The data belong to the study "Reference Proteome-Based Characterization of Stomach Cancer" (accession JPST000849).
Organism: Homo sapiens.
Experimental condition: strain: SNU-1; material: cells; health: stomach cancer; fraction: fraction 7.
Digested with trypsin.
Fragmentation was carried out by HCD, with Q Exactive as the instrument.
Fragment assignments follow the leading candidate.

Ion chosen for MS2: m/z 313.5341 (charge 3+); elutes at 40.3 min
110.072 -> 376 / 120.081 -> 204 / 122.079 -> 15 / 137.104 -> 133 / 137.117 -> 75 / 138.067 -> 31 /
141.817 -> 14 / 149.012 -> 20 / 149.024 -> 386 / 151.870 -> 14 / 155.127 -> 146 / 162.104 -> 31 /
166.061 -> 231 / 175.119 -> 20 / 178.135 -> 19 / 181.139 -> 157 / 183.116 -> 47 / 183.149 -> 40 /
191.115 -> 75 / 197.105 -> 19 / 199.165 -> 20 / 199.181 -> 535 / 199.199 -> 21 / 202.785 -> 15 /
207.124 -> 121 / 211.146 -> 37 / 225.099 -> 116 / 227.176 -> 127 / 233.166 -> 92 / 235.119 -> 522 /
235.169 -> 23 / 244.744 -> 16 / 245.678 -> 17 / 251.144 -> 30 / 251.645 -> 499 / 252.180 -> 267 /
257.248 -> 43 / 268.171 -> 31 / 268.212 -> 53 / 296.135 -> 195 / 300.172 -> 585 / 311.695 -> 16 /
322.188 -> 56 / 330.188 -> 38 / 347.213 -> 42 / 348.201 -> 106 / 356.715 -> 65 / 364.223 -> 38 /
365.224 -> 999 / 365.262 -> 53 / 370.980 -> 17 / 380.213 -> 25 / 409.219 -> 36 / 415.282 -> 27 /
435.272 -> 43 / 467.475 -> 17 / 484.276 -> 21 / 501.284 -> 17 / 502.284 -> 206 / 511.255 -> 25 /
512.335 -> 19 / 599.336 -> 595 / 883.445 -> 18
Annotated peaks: 181.14 [y1+] | 268.17 [y2+] | 365.22 [y3+] | 183.12 [y3++] | 502.28 [y4+] | 251.65 [y4++] | 599.34 [y5+] | 300.17 [y5++] | 356.72 [y6++] | 227.18 [b2+] | 251.14 [y2-NH3+] | 347.21 [y3-H2O+] | 348.20 [y3-NH3+] | 484.28 [y4-H2O+] | 199.18 [a2+] | 183.15 [internal-LP-CO] | 207.12 [internal-PH-CO] | 211.15 [internal-LP] | 235.12 [internal-PH] | 110.07 [imm H]
Possible identities:
1. LLLPHPSR(+6.02), 0.99
Molecular formula: C37[13C]6H73N13O10
Calculated mass: 937.5805 Da
Cleavages seen: 6 of 7
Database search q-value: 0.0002
Organism: Homo sapiens
Order taken from the database: none